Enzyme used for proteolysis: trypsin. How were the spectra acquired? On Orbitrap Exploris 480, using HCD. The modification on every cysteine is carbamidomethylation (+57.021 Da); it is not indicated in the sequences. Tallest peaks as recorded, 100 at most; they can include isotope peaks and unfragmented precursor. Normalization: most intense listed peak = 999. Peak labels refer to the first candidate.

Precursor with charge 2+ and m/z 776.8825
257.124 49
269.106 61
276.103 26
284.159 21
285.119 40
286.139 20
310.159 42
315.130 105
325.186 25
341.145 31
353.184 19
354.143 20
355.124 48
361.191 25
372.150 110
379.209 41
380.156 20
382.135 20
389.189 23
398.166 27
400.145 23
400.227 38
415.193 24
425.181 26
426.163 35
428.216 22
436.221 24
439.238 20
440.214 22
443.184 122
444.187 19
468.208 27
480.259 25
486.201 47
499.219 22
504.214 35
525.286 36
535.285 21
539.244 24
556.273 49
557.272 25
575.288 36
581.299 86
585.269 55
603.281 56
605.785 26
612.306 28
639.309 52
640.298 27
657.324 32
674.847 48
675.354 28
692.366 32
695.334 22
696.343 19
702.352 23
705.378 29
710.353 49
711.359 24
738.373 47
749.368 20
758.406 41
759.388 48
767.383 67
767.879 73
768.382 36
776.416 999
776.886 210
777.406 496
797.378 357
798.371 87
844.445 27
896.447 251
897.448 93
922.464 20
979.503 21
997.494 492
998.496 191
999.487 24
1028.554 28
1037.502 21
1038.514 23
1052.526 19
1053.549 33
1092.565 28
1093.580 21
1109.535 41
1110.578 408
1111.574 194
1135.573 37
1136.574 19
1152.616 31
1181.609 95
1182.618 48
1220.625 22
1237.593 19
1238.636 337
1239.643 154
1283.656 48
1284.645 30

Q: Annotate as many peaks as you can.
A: 379.209: y3; 480.259: y4; 581.299: y5; 710.353: y6; 797.378: y7; 896.447: y8; 997.494: y9; 1110.578: y10; 1181.609: y11; 1238.636: y12; 315.130: b3; 372.150: b4; 443.184: b5; 556.273: b6; 657.324: b7; 440.214: y8-NH3++; 1092.565: y10-H2O; 1220.625: y12-H2O; 674.847: y13-H2O++; 354.143: b4-H2O; 355.124: b4-NH3; 425.181: b5-H2O; 426.163: b5-NH3; 539.244: b6-NH3; 639.309: b7-H2O; 640.298: b7-NH3; 738.373: b8-H2O; 415.193: a5; 767.879: precursor-H2O++; 776.886: precursor++; 257.124: internal AQG; 444.187: b5 isotope; 557.272: b6 isotope; 675.354: y13-H2O++ isotope; 711.359: y6 isotope; 768.382: precursor-H2O++ isotope; 897.448: y8 isotope; 998.496: y9 isotope; 1111.574: y10 isotope; 1182.618: y11 isotope; 1239.643: y12 isotope

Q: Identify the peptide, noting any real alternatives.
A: DAQGALTVSETTFGR
Probability: 99%

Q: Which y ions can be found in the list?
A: y3, y4, y5, y6, y7, y8, y9, y10, y11 and y12.

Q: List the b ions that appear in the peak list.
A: b3, b4, b5, b6 and b7.